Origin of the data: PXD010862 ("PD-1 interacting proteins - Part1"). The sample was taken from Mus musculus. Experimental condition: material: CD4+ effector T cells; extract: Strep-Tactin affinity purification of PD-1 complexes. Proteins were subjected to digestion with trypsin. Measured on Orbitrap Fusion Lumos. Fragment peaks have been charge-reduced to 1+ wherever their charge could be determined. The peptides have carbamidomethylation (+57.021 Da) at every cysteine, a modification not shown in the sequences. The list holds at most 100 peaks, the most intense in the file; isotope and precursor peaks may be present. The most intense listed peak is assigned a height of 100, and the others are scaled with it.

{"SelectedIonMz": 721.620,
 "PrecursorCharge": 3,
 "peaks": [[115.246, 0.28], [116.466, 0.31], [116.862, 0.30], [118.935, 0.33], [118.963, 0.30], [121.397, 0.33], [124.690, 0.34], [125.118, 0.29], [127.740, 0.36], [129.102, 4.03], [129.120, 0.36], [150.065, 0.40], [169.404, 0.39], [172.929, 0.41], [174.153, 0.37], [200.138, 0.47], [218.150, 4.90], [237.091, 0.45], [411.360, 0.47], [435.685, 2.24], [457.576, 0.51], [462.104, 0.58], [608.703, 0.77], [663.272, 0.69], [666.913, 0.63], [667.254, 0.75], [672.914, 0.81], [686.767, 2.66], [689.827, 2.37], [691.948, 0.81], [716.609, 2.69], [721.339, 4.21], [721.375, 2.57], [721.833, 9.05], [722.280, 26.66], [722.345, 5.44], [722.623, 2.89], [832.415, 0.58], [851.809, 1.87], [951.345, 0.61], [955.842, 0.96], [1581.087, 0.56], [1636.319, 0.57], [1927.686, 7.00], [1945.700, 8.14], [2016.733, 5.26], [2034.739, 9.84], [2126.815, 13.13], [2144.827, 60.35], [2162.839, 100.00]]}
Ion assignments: 218.150 y(2) +AK, 832.415 y(9), 2034.739 y(20), 608.703 b(11) 2+, 851.809 b(16) 2+, 1945.700 b(19) +GAD, 2016.733 b(20) +A, 129.102 y(1)-H2O, 200.138 y(2)-H2O, 1927.686 b(19)-H2O, 2162.839 p
Best candidate: KGTGDCSDEEVDGKADGADAK with a calcium ion in place of two protons (+37.947 Da) (unlocalised) [low]